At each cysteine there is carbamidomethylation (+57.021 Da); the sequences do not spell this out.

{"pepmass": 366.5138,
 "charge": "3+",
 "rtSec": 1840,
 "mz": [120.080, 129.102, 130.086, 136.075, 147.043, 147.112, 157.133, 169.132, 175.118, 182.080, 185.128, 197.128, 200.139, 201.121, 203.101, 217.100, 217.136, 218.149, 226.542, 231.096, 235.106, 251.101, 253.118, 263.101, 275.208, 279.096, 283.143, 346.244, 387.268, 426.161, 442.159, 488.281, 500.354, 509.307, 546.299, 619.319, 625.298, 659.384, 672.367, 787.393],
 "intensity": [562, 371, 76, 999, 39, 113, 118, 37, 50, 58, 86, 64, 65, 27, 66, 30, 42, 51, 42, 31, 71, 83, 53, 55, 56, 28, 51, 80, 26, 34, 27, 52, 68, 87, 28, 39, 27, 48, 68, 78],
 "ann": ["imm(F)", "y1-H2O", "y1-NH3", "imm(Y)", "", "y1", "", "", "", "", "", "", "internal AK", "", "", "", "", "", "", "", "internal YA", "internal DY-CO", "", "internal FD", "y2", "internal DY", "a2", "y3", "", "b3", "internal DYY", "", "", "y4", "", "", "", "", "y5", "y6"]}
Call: YFDYYAKK
Chance of being right: 0.99
PTMs: none; Calculated mass: 1096.5229 Da; Protein's organism: Fervidobacterium pennivorans; Precursor neutral mass: 1096.520 Da

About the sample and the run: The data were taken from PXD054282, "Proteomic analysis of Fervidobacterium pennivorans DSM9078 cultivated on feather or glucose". Sample from Fervidobacterium pennivorans DSM 9078. Experimental condition: strain: DSM 9078; genome: CP003260. Digestion protease: trypsin. The data come from Orbitrap Exploris 480.